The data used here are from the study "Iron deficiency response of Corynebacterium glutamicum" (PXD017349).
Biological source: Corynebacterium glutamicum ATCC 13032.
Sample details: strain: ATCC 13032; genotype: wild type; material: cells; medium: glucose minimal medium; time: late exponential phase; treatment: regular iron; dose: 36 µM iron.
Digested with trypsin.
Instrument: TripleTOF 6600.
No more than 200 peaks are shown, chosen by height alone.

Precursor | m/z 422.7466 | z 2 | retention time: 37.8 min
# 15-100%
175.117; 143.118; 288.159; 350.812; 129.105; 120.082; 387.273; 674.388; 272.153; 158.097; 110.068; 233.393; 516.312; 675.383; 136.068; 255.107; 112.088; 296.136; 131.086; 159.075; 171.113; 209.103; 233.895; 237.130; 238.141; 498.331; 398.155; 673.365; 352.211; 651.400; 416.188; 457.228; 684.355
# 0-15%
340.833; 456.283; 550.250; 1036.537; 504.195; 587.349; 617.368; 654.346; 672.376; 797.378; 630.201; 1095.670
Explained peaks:
175.12 → y(1) +R
387.27 → y(3) +VL
516.31 → y(4) +E
587.35 → y(5) +A
674.39 → y(6) +S
171.11 → b(2) +GL
143.12 → a(2)
112.09 → R-17 immonium
Best match: GLSAEVLR (prob. 99%)
Mods: none
Calculated monoisotopic mass: 843.4814 Da
Precursor mass error: -3.3 ppm
Explained intensity: 28%
Bonds covered: 5 of 7
Taxon: Corynebacterium glutamicum
Precursor neutral mass: 843.479 Da